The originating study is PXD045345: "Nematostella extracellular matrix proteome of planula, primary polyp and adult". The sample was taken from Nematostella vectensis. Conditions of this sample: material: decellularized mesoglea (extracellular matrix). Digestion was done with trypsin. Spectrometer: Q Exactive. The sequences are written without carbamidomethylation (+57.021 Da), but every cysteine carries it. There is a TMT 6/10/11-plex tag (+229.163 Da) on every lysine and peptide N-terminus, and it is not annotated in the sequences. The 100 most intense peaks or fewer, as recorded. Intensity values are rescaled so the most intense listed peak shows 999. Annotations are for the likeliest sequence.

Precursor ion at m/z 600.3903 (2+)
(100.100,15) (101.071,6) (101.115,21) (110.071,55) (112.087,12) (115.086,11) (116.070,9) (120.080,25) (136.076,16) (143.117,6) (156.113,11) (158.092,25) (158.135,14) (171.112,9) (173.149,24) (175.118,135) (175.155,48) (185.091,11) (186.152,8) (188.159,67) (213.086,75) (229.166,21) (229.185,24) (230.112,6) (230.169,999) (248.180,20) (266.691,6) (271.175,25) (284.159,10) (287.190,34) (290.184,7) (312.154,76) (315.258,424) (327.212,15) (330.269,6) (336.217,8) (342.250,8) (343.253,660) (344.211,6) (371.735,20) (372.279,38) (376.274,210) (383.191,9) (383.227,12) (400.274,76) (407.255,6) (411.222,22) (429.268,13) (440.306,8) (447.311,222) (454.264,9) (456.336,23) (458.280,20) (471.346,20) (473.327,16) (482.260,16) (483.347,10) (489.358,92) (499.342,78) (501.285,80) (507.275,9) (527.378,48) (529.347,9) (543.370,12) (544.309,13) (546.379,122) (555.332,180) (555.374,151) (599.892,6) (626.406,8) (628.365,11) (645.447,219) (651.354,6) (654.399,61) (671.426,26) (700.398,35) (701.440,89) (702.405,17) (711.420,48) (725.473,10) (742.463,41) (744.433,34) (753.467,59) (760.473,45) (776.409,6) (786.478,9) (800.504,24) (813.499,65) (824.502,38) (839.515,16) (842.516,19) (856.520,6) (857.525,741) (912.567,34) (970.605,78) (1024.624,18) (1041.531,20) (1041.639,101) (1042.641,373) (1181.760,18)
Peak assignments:
101.071 imm. Q
112.087 imm. R-NH3
158.092 y(1)-NH3
175.118 y(1)
230.169 cleaved tag
271.175 y(2)-NH3
315.258 a(1)
343.253 b(1)
456.336 b(2)
529.347 y(5)
543.370 b(3)
654.399 b(4)-NH3
671.426 b(4)
742.463 b(5)
744.433 y(7)
813.499 b(6)
857.525 y(8)
912.567 b(7)
Proposed sequence: LISQAAVLR (prob. 99%)
Mods: only the fixed ones
Calculated monoisotopic mass: 1198.7600 Da
Precursor error: +5.0 ppm
Bonds covered: 8 of 8
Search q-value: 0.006
Protein's organism: Nematostella vectensis
Measured neutral mass: 1198.766 Da
Order taken from the database: none